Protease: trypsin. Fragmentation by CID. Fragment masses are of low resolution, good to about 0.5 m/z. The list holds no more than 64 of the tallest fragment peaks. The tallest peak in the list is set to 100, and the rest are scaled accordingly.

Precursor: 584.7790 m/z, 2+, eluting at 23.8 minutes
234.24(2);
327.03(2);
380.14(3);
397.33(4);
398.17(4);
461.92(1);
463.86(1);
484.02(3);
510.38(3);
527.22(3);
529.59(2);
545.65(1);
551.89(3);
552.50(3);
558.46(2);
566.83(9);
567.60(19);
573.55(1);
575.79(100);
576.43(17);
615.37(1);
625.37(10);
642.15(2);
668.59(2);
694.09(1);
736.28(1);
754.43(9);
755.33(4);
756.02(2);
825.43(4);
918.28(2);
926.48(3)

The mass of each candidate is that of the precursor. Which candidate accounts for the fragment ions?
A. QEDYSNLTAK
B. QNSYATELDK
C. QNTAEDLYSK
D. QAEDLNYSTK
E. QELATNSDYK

Answer: C

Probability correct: 0.99
Annotated peaks: 575.79 [precursor-H2O++]; 625.37 [y5]; 754.43 [y6]; 398.17 [b4-NH3]; 825.43 [y7]; 510.38 [y4]; 926.48 [y8]; 527.22 [b5-NH3]; 234.24 [y2]